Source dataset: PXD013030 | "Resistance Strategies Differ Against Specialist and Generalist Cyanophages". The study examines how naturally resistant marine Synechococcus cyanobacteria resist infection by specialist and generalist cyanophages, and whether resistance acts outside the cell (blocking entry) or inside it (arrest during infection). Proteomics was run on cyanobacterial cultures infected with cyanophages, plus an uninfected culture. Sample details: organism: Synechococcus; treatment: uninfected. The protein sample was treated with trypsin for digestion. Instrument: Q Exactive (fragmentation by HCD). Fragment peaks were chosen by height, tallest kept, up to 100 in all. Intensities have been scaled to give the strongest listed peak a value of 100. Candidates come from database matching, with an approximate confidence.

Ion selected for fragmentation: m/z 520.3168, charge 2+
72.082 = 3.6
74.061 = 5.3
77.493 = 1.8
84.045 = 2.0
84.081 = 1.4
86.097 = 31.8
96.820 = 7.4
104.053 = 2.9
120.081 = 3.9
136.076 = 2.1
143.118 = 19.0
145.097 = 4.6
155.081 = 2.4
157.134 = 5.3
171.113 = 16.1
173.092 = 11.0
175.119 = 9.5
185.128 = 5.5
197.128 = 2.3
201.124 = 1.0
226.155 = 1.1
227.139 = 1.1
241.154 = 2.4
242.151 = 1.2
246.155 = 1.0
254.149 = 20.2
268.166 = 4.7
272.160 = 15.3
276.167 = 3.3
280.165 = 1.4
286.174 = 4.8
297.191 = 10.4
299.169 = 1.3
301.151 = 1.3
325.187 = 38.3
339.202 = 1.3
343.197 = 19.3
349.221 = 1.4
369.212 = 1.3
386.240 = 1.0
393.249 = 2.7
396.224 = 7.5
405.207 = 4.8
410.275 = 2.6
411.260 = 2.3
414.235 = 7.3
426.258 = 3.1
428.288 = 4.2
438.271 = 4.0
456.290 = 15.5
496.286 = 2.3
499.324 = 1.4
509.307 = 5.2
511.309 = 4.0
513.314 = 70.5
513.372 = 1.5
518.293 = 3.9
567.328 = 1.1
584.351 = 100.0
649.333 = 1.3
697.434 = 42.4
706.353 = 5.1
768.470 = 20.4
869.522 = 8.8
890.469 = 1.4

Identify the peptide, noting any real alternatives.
{"GLTAIAGPLAR": 0.99}

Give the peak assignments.
- immonium T, 74.061
- immonium L/I, 86.097
- a2, 143.118
- internal-TA-CO, 145.097
- internal-GP, 155.081
- internal-AI-CO, 157.134
- b2, 171.113
- internal-TA, 173.092
- y1, 175.119
- internal-AI, 185.128
- internal-IAG, 242.151
- y2, 246.155
- b3-H2O, 254.149
- internal-GPL, 268.166
- b3, 272.160
- internal-LTA, 286.174
- b4-H2O, 325.187
- internal-IAGP, 339.202
- b4, 343.197
- y7 2+, 349.221
- y9-H2O 2+, 426.258
- b5-H2O, 438.271
- y5-NH3, 496.286
- b6-H2O, 509.307
- p-H2O 2+, 511.309
- y5, 513.314
- y6-NH3, 567.328
- y7, 697.434
- y8, 768.470
- y9, 869.522

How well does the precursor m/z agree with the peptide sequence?
The error is +0.5 ppm relative to the theoretical m/z of 520.3166.

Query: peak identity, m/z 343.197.
m/z 343.197 = b4; the first 4 residues (GLTA), charge 1+.

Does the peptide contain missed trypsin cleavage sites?
No missed cleavages.